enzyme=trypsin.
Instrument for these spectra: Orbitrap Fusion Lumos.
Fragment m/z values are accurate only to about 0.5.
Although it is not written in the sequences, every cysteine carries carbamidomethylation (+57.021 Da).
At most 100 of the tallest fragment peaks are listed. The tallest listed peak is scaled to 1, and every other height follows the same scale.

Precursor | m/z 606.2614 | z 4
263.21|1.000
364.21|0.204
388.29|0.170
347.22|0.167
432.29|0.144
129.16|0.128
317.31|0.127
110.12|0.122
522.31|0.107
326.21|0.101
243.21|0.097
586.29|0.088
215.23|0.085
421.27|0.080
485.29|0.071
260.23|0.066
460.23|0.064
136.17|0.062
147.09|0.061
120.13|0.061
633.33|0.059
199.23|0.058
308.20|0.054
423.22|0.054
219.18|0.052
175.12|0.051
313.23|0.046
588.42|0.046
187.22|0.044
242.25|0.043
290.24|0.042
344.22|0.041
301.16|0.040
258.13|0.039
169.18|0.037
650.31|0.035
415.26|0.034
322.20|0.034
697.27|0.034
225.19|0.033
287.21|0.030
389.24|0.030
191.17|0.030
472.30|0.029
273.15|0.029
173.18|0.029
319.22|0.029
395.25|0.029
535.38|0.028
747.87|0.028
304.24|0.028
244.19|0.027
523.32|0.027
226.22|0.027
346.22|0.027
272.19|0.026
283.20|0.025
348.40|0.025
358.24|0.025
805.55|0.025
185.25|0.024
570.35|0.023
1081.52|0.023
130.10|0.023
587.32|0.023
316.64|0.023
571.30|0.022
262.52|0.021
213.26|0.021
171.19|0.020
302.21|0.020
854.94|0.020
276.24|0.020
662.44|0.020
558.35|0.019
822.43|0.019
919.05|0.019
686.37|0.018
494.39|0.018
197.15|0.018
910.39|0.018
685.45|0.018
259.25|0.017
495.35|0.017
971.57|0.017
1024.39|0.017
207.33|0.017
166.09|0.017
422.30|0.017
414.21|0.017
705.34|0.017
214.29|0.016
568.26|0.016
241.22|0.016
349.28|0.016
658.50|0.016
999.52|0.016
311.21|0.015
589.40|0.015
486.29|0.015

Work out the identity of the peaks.
175.12 y1, 322.20 y2, 485.29 y3, 243.21 y3^2, 586.29 y4, 215.23 b2, 272.19 b3, 522.31 b5, 854.94 b16^2, 304.24 y2-18, 187.22 a2, 110.12 H immonium, 120.13 F immonium, 136.17 Y immonium, 486.29 y3 iso1, 523.32 b5 iso1, 587.32 y4 iso1

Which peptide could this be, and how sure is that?
1) VDGLHYFSDDKGSDGDQTYM[+15.9949]R, near certain, 99%